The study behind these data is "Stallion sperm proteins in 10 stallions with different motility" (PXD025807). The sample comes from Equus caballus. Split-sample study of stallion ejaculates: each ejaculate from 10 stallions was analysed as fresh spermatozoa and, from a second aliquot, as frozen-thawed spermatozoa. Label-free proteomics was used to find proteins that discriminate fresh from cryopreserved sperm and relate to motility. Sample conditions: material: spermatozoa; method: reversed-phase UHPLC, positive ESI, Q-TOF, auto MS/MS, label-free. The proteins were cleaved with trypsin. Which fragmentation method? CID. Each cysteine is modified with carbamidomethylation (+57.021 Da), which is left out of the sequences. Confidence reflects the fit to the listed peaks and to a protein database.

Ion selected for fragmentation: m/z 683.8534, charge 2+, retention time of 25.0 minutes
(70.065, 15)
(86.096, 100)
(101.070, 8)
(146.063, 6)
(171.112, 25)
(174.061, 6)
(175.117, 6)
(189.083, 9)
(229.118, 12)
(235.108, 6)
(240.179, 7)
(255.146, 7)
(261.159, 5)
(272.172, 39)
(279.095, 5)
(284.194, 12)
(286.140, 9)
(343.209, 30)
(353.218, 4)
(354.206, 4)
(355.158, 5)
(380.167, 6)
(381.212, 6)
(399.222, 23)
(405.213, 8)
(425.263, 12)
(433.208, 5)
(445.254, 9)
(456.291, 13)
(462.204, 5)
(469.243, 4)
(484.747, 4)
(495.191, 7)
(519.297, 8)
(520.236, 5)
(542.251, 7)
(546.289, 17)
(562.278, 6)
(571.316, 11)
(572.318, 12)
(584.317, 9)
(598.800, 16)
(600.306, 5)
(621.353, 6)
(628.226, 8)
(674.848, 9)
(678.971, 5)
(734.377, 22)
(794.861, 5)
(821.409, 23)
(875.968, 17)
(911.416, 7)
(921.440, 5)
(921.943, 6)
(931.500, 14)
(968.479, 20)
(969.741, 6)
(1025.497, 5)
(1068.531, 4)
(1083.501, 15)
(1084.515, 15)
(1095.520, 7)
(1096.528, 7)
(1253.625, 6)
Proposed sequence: LGLDFSYDLAPR (0.99)
Modifications: none | Chemical formula: C63H95N15O19 | Monoisotopic mass: 1365.6929 Da | Share of listed intensity explained: 66% | Backbone bonds with an ion: 11 of 11 | Protein: Phospholipase B-like (PLBD1, A0A9L0S1D6) | Location: 423-434 | Protein's organism: Equus caballus | Measured neutral mass: 1365.692 Da
Matched peaks:
175.117	y1
272.172	y2
343.209	y3
456.291	y4
571.316	y5
734.377	y6
821.409	y7
968.479	y8
484.747	y8++
1083.501	y9
542.251	y9++
598.800	y10++
1253.625	y11
171.112	b2
284.194	b3
399.222	b4
546.289	b5
911.416	b8
1095.520	b10
255.146	y2-NH3
381.212	b4-H2O
674.848	precursor-H2O++
229.118	int(LD)
235.108	int(FS)
279.095	int(YD)
286.140	int(GLD)
433.208	int(GLDF)
70.065	immonium P
86.096	immonium L/I
1096.528	b10 isotope